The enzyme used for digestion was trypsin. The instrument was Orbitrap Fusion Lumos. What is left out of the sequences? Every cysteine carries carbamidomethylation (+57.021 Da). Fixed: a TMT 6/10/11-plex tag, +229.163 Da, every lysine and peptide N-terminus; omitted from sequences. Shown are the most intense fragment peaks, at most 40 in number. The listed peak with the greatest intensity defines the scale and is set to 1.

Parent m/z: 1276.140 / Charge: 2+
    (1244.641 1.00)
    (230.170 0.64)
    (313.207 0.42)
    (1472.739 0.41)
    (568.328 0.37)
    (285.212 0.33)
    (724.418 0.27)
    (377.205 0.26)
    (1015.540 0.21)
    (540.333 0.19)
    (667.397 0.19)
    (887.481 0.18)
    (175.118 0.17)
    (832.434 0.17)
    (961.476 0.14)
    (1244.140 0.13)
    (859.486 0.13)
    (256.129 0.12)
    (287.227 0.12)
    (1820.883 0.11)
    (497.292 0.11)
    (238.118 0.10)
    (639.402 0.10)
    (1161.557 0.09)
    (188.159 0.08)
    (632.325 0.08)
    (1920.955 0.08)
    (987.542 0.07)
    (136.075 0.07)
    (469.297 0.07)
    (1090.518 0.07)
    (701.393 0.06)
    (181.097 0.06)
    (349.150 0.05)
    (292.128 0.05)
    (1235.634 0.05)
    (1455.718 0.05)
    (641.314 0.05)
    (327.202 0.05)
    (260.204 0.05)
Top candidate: M[+15.9949]PSAVGYQPTLAEEMGVLQER
ID confidence: 99%
Modified residues: oxidation on M1; Calculated monoisotopic mass: 2550.2661 Da; Neutral mass: 2550.265 Da; Stretches of unproven order: P2-A4, G6-Q8, P9-L11, G16-E20
Peak annotations: [(230.170, "whole tag"), (1472.739, "y13+"), (568.328, "b4-CH4SO+"), (724.418, "b6-CH4SO+"), (377.205, "b1+"), (1015.540, "b8-CH4SO+"), (667.397, "b5-CH4SO+"), (887.481, "b7-CH4SO+"), (175.118, "y1+"), (832.434, "y7+"), (961.476, "y8+"), (1244.140, "prec-CH4SO++"), (256.129, "internal PSA"), (1820.883, "y16+"), (497.292, "b3-CH4SO+"), (238.118, "internal PSA-H2O"), (1161.557, "y10+"), (632.325, "b4+"), (136.075, "imm. Y"), (1090.518, "y9+"), (701.393, "y6+"), (349.150, "internal GYQ"), (1455.718, "y13-NH3+"), (641.314, "internal PTLAEE")]